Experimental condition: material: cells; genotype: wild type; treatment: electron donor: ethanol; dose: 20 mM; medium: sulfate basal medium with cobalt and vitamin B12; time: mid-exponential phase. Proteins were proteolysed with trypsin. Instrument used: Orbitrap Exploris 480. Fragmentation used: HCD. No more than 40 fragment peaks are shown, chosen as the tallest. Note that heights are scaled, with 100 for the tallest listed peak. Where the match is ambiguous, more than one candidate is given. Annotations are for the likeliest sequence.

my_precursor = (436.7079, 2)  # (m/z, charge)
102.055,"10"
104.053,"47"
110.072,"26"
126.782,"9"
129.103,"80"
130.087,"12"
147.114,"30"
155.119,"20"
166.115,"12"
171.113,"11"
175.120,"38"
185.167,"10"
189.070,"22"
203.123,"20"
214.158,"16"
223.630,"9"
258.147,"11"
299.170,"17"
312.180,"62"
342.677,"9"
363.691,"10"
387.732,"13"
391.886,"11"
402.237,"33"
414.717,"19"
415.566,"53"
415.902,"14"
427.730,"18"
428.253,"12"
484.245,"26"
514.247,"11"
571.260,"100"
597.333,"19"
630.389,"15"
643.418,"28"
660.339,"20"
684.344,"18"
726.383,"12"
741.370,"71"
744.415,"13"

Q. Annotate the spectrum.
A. 571.260 y5; 741.370 y7; 312.180 y2; 104.053 Imm-M; 175.120 y1; 110.072 Imm-H; 189.070 b2; 684.344 y6; 514.247 y4; 258.147 int IGS; 171.113 int GI; 342.677 y6++

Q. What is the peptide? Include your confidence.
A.
#1 MGIGSDHR	99%